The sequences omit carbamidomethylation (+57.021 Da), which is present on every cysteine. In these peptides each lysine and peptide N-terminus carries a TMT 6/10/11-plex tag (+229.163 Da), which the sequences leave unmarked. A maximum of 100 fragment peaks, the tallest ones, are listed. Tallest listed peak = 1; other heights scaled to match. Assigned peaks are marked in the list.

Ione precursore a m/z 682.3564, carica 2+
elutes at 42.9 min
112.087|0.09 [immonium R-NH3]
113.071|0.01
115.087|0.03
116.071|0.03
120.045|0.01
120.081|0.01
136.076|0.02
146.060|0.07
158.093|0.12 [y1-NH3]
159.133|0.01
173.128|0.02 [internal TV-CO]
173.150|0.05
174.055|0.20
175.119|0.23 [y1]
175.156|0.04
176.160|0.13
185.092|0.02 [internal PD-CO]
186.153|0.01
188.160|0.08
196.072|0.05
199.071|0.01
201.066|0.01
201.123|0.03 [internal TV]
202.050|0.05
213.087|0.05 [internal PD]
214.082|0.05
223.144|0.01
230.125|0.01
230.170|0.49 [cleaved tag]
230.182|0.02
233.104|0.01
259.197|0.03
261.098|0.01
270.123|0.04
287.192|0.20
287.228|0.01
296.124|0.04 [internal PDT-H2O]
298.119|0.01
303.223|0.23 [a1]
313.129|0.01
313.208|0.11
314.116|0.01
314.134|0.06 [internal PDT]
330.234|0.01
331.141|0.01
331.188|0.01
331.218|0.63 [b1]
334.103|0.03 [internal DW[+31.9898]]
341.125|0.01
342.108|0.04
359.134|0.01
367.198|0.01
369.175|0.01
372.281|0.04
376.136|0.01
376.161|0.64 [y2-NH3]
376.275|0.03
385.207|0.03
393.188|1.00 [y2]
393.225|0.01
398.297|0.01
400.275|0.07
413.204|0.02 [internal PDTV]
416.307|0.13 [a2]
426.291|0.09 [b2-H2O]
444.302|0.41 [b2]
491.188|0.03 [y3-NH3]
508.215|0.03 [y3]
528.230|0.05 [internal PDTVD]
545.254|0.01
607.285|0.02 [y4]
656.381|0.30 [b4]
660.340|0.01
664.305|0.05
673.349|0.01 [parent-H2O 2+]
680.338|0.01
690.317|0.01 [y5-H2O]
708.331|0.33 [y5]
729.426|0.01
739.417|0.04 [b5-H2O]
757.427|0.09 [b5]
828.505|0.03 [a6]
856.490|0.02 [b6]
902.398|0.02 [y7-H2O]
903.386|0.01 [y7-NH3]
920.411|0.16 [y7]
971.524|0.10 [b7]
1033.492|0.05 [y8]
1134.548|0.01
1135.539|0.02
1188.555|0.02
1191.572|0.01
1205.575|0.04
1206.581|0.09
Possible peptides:
1. TLPDTVDW[+31.9898]R [90%]
Mods: dioxidation on W8
Molecular formula: C57[13C]4H95N14[15N]O20
Monoisotopic mass: 1362.6982 Da
Precursor mass error: +0.0 ppm
Matched intensity: 74%
Cleavages seen: 7 of 8
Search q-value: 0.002
From protein: Cathepsin S (Ctss, O70370)
Position in protein: 122-130
Order taken from the database: P3-D4

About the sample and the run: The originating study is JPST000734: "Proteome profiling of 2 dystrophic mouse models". The sample is from Mus musculus. Recorded for this sample: strain: C57BL/6 background; material: tibialis anterior muscle; health: mixed: healthy and Duchenne muscular dystrophy models; time: 80 weeks of age; multiplexed genotypes: wild type, mdx, mdx52 (3 mice each); fraction: IEF fraction 26. Proteolysis was carried out with trypsin. Acquisition: HCD on Q Exactive.